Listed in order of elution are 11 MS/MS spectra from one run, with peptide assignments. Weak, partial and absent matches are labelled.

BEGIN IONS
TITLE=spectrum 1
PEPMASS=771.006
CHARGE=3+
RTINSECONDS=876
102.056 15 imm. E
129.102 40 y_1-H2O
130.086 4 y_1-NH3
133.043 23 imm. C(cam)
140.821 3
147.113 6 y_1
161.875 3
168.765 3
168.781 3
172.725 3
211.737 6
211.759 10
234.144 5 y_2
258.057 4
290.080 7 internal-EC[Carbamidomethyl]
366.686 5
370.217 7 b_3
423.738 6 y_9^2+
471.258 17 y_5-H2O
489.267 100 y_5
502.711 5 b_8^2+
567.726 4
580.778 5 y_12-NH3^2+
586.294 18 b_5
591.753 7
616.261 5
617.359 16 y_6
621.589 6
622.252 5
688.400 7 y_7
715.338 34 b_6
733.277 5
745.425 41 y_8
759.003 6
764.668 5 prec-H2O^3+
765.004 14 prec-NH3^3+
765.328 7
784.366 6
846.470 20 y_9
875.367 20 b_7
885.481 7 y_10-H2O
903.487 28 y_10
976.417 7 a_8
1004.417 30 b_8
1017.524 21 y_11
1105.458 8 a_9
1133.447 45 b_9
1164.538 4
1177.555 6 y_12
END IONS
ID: VNRSEEC[Carbamidomethyl]EEC[Carbamidomethyl]NGTGAKPGTSK isolated at M+1 (fairly high, 95%)
Modifications: carbamidomethylation on C7 and carbamidomethylation on C10
Monoisotopic mass: 2309.0012 Da
Share of listed intensity explained: 85%
Source protein: Chaperone protein DnaJ (dnaJ, Q182E7)
Location: 148-168

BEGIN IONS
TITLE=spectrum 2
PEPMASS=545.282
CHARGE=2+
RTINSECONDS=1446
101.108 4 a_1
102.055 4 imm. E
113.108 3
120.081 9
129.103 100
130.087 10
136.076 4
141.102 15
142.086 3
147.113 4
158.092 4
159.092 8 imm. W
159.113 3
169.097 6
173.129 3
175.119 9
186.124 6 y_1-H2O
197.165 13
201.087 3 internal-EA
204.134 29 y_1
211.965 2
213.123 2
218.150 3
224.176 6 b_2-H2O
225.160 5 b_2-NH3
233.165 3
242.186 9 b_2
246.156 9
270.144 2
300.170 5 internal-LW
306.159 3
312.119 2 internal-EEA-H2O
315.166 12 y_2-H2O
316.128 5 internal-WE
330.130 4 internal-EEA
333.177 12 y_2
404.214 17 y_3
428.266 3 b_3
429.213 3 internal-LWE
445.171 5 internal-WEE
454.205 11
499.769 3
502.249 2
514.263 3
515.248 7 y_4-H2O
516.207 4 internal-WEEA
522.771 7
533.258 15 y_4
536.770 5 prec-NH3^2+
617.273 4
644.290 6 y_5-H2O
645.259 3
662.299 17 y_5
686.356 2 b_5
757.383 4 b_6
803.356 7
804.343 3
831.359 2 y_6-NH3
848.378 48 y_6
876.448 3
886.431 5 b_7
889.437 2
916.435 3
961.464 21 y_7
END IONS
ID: KLWEEAEK[Carbamidomethyl] (medium, 70%)

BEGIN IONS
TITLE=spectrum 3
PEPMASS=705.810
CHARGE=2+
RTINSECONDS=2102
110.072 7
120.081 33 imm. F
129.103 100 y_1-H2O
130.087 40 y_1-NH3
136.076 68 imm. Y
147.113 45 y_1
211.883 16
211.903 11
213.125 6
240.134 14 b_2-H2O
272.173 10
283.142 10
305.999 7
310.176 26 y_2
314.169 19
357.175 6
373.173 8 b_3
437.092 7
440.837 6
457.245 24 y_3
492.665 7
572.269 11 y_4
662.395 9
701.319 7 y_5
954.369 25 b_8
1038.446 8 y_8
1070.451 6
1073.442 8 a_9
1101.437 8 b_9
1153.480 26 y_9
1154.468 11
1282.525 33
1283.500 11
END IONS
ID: KEDSSYEDFYK (high, 99%)
Modifications: none
Monoisotopic mass: 1409.5987 Da
Share of listed intensity explained: 71%
Source protein: Peroxiredoxin (cotE, Q18BV5)
Location: 320-330
Cleavage: one end was not made by the enzyme

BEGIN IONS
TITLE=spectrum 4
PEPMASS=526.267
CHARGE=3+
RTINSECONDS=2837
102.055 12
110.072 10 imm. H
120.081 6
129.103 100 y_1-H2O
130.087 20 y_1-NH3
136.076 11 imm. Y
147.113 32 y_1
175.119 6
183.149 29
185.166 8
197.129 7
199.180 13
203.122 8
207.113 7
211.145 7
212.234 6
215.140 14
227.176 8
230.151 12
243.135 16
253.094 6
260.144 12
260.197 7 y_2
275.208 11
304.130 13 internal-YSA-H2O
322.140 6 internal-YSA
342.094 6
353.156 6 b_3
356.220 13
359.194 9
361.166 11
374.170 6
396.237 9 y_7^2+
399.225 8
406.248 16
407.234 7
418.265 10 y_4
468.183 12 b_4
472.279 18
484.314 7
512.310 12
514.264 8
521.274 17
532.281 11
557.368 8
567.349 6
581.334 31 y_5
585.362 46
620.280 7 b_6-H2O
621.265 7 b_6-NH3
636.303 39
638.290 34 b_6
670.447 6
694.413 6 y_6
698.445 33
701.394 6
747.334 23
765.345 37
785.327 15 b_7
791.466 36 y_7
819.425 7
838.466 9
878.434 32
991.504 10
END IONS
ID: TNHDIGM[Oxidation]PIYSAIK isolated at M+1 (high, 99%)
Modifications: oxidation on M7
Monoisotopic mass: 1574.7763 Da
Share of listed intensity explained: 38%
Source protein: Orotate phosphoribosyltransferase (pyrE, Q18CS5)
Location: 147-160

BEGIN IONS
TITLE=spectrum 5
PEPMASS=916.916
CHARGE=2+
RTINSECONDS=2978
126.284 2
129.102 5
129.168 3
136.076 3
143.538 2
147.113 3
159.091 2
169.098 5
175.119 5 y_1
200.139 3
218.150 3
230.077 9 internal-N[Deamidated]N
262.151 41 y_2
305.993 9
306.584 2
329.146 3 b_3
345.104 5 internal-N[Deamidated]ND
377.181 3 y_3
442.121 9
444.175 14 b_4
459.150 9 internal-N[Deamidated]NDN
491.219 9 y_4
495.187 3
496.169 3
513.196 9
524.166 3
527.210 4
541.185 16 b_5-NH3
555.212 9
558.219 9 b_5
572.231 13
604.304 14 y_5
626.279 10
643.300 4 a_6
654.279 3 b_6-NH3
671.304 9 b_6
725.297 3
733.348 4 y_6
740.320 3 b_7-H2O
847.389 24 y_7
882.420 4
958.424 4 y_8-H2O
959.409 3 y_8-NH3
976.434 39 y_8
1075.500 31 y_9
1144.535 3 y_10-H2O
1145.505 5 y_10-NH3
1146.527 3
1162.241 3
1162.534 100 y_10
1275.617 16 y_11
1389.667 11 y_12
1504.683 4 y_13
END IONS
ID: VN[Deamidated]NDNISVENELNDSR (medium, 65%); else VNN[Deamidated]DNISVENELNDSR (very low, 30%)
Source protein: Trehalose-6-phosphate hydrolase (treA, Q184S7)
Location: 440-455

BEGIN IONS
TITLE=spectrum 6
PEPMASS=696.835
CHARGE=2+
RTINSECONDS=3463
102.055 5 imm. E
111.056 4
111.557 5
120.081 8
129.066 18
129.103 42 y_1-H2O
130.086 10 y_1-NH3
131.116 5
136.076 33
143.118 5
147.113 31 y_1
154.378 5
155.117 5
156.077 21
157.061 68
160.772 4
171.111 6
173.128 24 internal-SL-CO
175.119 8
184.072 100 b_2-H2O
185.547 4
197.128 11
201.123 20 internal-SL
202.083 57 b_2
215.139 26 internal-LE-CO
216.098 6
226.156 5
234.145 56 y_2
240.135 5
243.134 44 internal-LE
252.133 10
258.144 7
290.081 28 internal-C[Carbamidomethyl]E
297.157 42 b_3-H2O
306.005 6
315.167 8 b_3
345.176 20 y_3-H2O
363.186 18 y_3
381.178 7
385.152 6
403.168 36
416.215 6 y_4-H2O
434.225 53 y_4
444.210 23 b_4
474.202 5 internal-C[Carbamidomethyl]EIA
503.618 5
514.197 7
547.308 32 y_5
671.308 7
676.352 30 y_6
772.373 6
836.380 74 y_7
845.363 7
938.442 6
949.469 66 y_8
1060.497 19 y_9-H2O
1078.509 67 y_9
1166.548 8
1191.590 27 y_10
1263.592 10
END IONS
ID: [Carbamidomethyl]-GSLELC[Carbamidomethyl]EIAESK (medium, 70%)

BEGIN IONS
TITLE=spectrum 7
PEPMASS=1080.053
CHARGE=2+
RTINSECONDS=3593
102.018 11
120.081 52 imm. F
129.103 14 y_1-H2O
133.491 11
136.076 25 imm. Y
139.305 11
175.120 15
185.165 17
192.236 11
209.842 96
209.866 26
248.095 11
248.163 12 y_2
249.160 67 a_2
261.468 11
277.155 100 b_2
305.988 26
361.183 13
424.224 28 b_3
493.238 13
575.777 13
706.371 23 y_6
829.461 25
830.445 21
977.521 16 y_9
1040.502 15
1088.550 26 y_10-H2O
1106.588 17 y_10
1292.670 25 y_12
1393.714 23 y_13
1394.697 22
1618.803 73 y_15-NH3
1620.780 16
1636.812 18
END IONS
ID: LYFVNQTSVEGTIKDTNTK isolated at M+1 (medium, 70%); else LYFVN[Deamidated]QTSVEGTIKDTNTK (very low, 15%); else LYFVNQ[Deamidated]TSVEGTIKDTNTK (very low, 5%)
Source protein: ATP-dependent zinc metalloprotease FtsH (ftsH2, Q181G0)
Location: 60-78

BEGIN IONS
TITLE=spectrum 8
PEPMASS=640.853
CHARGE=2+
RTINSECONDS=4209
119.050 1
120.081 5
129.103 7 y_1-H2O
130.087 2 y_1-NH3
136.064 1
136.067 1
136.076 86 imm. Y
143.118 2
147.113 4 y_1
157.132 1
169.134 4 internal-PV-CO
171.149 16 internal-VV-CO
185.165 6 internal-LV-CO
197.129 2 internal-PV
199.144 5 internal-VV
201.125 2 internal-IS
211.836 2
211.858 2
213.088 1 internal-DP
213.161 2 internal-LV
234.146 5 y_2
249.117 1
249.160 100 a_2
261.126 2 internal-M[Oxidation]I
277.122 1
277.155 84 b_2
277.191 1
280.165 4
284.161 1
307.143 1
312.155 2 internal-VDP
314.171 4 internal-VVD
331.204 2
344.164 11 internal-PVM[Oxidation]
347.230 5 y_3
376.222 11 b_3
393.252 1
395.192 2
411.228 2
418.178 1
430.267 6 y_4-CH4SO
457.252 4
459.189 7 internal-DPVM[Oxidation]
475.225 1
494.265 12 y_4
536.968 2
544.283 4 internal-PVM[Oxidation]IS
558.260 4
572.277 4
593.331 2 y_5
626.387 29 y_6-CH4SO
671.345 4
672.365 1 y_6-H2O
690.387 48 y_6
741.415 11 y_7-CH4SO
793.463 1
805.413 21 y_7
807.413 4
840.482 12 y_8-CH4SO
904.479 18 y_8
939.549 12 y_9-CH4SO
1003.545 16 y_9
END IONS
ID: YLVVDPVM[Oxidation]ISK isolated at M+1 (high, 99%)
Modifications: oxidation on M8
Monoisotopic mass: 1278.6894 Da
Share of listed intensity explained: 91%
Source protein: Hydroxymethylpyrimidine/phosphomethylpyrimidine kinase (thiD, Q186F5)
Location: 103-113

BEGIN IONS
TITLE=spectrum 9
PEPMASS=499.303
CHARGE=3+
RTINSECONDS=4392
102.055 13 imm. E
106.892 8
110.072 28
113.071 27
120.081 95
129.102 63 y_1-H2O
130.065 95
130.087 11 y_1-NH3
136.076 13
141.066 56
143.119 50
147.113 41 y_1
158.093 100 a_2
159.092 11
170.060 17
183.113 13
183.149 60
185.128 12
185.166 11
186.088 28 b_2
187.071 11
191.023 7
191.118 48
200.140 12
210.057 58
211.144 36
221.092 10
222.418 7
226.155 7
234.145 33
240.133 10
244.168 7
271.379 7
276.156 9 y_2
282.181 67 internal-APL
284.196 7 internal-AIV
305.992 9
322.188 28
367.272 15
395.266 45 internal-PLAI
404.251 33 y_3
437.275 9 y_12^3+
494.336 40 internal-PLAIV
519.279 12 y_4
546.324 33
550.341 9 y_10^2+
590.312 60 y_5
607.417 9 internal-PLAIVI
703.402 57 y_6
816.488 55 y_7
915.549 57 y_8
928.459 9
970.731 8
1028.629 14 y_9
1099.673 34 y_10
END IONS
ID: NAPLAIVIIADKEK isolated at M+1 (high, 99%)
Modifications: none
Monoisotopic mass: 1493.8817 Da
Share of listed intensity explained: 48%
Source protein: Nitroreductase (CD630_08370, Q18A30)
Location: 71-84

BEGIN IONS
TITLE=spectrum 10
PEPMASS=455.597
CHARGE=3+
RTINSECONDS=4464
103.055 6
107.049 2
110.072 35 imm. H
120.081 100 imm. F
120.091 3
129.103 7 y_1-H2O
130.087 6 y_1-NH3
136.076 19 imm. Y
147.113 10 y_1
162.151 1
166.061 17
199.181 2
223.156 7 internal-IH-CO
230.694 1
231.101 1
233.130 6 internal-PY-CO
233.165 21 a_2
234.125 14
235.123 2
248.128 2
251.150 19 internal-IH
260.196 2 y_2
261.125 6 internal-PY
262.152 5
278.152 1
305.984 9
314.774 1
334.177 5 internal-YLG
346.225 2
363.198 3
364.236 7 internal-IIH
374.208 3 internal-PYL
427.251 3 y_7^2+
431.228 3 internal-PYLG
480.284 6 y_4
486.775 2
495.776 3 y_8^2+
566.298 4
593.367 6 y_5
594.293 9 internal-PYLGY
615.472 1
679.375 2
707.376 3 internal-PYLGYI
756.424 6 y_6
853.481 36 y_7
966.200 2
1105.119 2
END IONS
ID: FIIHPYLGYIK isolated at M+1 (high, 99%)
Modifications: none
Monoisotopic mass: 1362.7700 Da
Share of listed intensity explained: 79%
Source protein: Hydrolase, NUDIX family (CD630_19840, Q187U3)
Location: 103-113

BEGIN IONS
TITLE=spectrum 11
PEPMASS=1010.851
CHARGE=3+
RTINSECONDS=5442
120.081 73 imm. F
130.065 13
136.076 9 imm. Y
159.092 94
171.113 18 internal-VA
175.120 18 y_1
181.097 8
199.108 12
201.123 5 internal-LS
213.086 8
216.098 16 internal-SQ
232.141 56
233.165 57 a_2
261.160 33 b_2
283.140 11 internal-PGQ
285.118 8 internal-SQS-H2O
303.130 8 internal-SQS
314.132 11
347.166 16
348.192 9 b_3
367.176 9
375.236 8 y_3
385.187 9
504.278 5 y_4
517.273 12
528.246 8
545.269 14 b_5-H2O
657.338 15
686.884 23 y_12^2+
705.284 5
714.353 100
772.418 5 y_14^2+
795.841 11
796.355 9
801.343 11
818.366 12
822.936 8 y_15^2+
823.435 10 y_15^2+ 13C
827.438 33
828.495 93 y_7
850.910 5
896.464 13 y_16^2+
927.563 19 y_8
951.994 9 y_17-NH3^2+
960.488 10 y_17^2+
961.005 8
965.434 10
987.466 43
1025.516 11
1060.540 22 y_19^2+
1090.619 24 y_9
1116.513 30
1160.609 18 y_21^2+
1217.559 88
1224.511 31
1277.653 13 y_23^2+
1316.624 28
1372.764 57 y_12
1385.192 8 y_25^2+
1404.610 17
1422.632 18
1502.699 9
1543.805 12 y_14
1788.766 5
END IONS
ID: FLSQSFTVAEQFTGNPGQYVPVKETVR isolated at M+1 (high, 99%)
Modifications: none
Monoisotopic mass: 3028.5294 Da
Share of listed intensity explained: 46%
Source protein: ATP synthase subunit beta (atpD, Q180W5)
Location: 403-429

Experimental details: Sample source (organism): Clostridioides difficile 630. Sample conditions: strain: 630; material: spores; extract: total spore proteins, urea 8 M. Digestion protease: trypsin. Measured on Q Exactive HF (HCD).